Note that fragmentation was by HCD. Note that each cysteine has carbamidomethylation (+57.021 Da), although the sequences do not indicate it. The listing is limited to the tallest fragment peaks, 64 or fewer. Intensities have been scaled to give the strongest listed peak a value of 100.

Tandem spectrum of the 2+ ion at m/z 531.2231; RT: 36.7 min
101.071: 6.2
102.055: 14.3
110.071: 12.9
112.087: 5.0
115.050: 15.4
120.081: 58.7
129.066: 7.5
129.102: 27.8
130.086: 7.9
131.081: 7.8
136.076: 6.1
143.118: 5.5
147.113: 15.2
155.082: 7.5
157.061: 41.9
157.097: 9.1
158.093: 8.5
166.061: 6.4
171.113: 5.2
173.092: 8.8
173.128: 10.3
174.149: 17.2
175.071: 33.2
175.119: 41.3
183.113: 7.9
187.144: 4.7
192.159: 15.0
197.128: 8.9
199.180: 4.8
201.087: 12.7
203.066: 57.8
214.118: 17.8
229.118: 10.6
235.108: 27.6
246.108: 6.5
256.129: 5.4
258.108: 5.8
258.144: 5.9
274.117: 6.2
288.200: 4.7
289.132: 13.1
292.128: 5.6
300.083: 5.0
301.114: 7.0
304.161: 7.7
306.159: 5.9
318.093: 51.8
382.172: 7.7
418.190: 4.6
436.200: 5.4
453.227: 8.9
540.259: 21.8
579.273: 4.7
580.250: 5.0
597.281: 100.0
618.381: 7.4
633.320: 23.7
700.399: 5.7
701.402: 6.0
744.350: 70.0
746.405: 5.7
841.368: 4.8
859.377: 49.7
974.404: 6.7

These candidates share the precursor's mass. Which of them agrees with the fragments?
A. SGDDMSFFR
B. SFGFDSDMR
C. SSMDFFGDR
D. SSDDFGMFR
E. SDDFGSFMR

E, namely SDDFGSFMR. b and y ion matches: 2 for A, 5 for B, 3 for C, 4 for D and 10 for E.

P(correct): 99%
Assigned peaks:
  175.119 y1
  306.159 y2
  453.227 y3
  540.259 y4
  597.281 y5
  744.350 y6
  859.377 y7
  974.404 y8
  203.066 b2
  318.093 b3
  158.093 y1-NH3
  289.132 y2-NH3
  436.200 y3-NH3
  579.273 y5-H2O
  580.250 y5-NH3
  841.368 y7-H2O
  300.083 b3-H2O
  175.071 a2
  235.108 int SF
  274.117 int FGS-H2O
  292.128 int FGS
  112.087 imm R-NH3
  120.081 imm F